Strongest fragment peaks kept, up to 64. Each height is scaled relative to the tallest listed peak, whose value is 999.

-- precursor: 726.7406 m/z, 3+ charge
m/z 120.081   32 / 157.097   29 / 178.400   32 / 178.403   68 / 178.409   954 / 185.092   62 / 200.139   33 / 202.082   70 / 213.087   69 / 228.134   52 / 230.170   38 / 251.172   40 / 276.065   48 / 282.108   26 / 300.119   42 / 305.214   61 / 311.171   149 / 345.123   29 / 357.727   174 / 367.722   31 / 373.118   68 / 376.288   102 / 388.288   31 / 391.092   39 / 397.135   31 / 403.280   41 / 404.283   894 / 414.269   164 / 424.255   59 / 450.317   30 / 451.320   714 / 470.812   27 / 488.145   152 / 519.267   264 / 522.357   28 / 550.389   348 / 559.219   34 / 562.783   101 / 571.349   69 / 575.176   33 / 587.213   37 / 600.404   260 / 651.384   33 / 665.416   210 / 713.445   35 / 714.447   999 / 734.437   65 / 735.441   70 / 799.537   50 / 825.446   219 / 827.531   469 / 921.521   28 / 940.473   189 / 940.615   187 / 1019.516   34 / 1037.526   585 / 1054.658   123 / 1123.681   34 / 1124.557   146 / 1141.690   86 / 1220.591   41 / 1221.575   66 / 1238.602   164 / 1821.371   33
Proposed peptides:
  (+304.21)-VPVNLLNSPDC(+57.02)DVK(+304.21) (prob. 99%)
Modified residues: a TMTpro tag on the N-terminus, carbamidomethylation on C11 and a TMTpro tag on K14; Elemental formula: C83[13C]14H162N20[15N]4O29S; Calculated monoisotopic mass: 2177.2011 Da; Share of listed intensity explained: 78%; Bond coverage: 12 of 13; Taxon: Homo sapiens; Measured neutral mass: 2177.200 Da
Peak assignments:
m/z 714.45: b4+
m/z 404.28: b1+
m/z 451.32: y1+
m/z 1037.53: y6+
m/z 827.53: b5+
m/z 550.39: y2+
m/z 519.27: y6++
m/z 600.40: b3+
m/z 825.45: y4+
m/z 665.42: y3+
m/z 940.47: y5+
m/z 940.62: b6+
m/z 1238.60: y8+
m/z 488.15: int(PDC(+57.02)D)
m/z 311.17: int(PVN)
m/z 1124.56: y7+
m/z 1054.66: b7+
m/z 376.29: a1+
m/z 562.78: y7++
m/z 1141.69: b8+
m/z 202.08: int(NS)
m/z 213.09: int(PD)
m/z 373.12: int(PDC(+57.02))
m/z 1221.58: y8-NH3+
m/z 185.09: int(SP)
m/z 305.21: tag ion
m/z 424.26: int(PVNL)
m/z 228.13: int(NL)
m/z 799.54: a5+
m/z 276.07: int(DC(+57.02))
m/z 300.12: int(SPD)
m/z 1220.59: y8-H2O+
m/z 391.09: int(DC(+57.02)D)
m/z 587.21: int(PDC(+57.02)DV)
m/z 1019.52: y6-H2O+
m/z 1123.68: b8-H2O+
m/z 651.38: int(PVNLLN)
m/z 200.14: int(NL-CO)
m/z 157.10: int(SP-CO)
m/z 282.11: int(SPD-H2O)

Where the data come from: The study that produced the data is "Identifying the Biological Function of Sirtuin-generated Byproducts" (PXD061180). The sample comes from Homo sapiens. The study asks whether O-acetyl-ADP-ribose, a byproduct of sirtuin deacetylation, and related metabolites bind proteins. HCT116 cell lysates were treated with water or each metabolite, heated over a temperature gradient, and the soluble proteome was quantified in one TMTpro multiplex using a proteome integral solubility (PISA) assay. The runs are basic reversed-phase fractions of that single multiplex. Conditions of this sample: strain: HCT116; material: cell lysate; extract: soluble fraction after 48-58 °C heat gradient; multiplexed treatments: water control, O-acetyl-ADP-ribose, ADP-ribose, nicotinamide, NAD, AMP (1 mM each). Protein cleavage by trypsin. Fragmentation by HCD; spectra measured on Orbitrap Fusion Lumos.